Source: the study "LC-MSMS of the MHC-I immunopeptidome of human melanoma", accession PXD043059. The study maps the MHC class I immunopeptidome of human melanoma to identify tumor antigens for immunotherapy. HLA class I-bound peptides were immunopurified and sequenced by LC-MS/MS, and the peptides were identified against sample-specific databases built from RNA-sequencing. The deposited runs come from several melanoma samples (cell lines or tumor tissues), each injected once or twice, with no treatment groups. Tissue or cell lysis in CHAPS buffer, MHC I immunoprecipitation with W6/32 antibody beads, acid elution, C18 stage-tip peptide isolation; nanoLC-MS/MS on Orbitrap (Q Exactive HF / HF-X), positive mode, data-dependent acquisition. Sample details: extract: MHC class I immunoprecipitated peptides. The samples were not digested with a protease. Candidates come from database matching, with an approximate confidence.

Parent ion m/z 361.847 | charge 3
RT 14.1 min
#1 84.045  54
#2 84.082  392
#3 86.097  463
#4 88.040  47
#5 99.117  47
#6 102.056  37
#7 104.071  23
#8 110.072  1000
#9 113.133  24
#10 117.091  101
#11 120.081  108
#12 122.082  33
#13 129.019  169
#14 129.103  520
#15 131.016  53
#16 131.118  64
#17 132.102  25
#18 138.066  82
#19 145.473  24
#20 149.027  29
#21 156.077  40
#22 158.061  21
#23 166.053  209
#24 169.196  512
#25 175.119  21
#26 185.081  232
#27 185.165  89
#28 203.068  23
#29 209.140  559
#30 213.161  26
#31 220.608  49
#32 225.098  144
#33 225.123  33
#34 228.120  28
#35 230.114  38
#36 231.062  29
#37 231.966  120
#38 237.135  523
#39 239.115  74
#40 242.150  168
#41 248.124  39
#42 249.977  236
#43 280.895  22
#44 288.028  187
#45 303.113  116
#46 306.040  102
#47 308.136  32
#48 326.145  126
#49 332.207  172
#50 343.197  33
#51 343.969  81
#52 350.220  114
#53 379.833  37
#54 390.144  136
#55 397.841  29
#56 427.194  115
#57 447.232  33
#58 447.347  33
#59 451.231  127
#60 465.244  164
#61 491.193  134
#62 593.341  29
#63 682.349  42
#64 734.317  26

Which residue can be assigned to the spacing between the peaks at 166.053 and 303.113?
A difference of 137.060 is observed; it matches histidine (H), residue mass 137.059.

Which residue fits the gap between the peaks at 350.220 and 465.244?
The observed gap, 115.024, agrees with the residue mass of aspartate (D), 115.027.

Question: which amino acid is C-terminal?
M (methionine).

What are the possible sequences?
HVIDKTSHM(ox)
Confidence: 99%

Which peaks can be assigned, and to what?
110.072 is Imm-H | 209.140 is a2 | 237.135 is b2 | 86.097 is Imm-L/I | 84.082 is Imm-K-NH3 | 166.053 is y1 | 332.207 is b3-H2O | 465.244 is b4 | 225.098 is internal SH | 390.144 is y3 | 491.193 is y4 | 451.231 is b8-NH3++ | 326.145 is y3-CH4SO | 303.113 is y2 | 427.194 is y4-CH4SO | 350.220 is b3 | 185.165 is internal VI-CO | 239.115 is y2-CH4SO | 88.040 is Imm-D | 102.056 is y1-CH4SO | 447.232 is b4-H2O | 593.341 is b5 | 734.317 is y6 | 213.161 is internal VI

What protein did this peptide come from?
Uncharacterized bromodomain-containing protein 10 (BRD10, Q5HYC2), residues 1384 to 1392.

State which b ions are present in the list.
b2, b3, b4 and b5.

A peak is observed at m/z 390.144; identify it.
m/z 390.144 is labelled y3, which refers to the last 3 residues (SHM), charge 1+.